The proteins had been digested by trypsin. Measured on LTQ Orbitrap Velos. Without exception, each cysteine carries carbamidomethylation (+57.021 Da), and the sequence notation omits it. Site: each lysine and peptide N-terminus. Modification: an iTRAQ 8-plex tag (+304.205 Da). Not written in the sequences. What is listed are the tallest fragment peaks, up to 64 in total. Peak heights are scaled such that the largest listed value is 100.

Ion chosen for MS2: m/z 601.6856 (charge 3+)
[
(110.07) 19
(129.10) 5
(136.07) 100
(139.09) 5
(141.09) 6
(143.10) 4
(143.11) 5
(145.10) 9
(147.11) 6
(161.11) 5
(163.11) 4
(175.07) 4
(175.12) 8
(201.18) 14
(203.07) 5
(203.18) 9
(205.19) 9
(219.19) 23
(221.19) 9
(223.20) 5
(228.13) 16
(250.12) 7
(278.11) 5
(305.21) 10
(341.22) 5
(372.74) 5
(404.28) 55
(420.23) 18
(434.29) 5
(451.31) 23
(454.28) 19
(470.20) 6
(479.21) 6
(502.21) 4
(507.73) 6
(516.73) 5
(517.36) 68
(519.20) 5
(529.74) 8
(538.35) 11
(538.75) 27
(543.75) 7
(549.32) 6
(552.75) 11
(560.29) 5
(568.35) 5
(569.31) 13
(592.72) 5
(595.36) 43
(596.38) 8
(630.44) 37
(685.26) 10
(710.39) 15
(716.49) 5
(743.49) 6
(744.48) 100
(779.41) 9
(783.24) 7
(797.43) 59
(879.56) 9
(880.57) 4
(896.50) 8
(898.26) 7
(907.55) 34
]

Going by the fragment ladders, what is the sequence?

The precursor is at m/z 601.6856, its charge is 3+, and its neutral mass is 1802.035 Da.

The y series goes from the C-terminus, and its starting value is water plus a proton (19.018):
y1 451.31: +432.29 = K(+304.21)
y2 538.35: +87.04 = S
y3 595.36: +57.01 = G
y4 710.39: +115.03 = D
y5 797.43: +87.04 = S
y6 896.50: +99.07 = V
How far from the last y ion to MH+? 906.54 = an unresolved gap

We read the b series from the N-terminus, starting from a proton (1.007):
b1 404.28: +403.27 = V with the terminal +304.21
b2 517.36: +113.08 = L/I
b3 630.44: +113.08 = L/I
b4 744.48: +114.04 = N
b5 907.55: +163.07 = Y

We match the spectrum to VIINYVSDGSK, calculated mass 1802.040 Da. Caveat: nothing in these steps tells L from I.

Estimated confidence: 0.99
Peak labels:
Y immonium: 136.07
internal SD-CO: 175.07
internal SD: 203.07
internal IN: 228.13
internal NY-CO: 250.12
internal NY: 278.11
cleaved tag: 305.21
b1: 404.28
y1-NH3: 434.29
y1: 451.31
b2: 517.36
y2: 538.35
y3: 595.36
b3: 630.44
y4: 710.39
a4: 716.49
b4: 744.48
y5-H2O: 779.41
y5: 797.43
a5: 879.56
y6: 896.50
b5: 907.55